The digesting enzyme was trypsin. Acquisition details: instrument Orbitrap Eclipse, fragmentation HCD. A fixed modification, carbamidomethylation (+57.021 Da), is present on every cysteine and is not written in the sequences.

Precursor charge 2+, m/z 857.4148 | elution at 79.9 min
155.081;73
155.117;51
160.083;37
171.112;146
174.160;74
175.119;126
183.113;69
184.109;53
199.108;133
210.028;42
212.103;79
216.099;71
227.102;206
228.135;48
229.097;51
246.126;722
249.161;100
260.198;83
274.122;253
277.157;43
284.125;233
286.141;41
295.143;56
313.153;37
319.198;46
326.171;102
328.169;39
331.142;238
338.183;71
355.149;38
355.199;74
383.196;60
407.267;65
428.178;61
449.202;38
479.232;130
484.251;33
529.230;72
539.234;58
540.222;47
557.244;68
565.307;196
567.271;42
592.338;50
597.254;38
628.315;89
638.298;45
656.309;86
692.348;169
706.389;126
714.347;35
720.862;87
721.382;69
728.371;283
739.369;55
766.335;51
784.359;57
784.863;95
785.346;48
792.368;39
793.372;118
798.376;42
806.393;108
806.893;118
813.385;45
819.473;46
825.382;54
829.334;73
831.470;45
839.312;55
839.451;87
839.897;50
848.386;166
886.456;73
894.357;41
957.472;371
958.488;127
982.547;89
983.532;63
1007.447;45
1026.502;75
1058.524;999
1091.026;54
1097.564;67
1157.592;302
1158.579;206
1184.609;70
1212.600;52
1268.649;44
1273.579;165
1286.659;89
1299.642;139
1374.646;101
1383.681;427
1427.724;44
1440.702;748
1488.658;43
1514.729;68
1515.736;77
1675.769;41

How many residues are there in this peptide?
Length: 15 residues.

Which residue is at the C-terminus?
Arginine, symbol R.

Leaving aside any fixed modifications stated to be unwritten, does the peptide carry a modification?
No, none to report.

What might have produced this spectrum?
* CLGPEVTTQYGGLYR - confident, 99%

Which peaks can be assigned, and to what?
155.081 -> int GP; 171.112 -> int LG; 175.119 -> y1; 199.108 -> int PE-CO; 227.102 -> int PE; 228.135 -> int GGL; 246.126 -> a2; 274.122 -> b2; 284.125 -> int GPE; 326.171 -> int PEV; 331.142 -> b3; 338.183 -> y2; 539.234 -> b5-H2O; 557.244 -> b5; 565.307 -> y5; 628.315 -> a6; 638.298 -> b6-H2O; 656.309 -> b6; 692.348 -> y12++; 720.862 -> y13++; 728.371 -> y6; 957.472 -> y8; 1058.524 -> y9; 1157.592 -> y10; 1268.649 -> y11-H2O; 1286.659 -> y11; 1383.681 -> y12; 1440.702 -> y13

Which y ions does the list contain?
y1, y2, y5, y6, y8, y9, y10, y11, y12 and y13.

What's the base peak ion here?
m/z 1058.524 is due to y9, that is, the last 9 residues (TTQYGGLYR), charge 1+.

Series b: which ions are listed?
b2, b3, b5 and b6.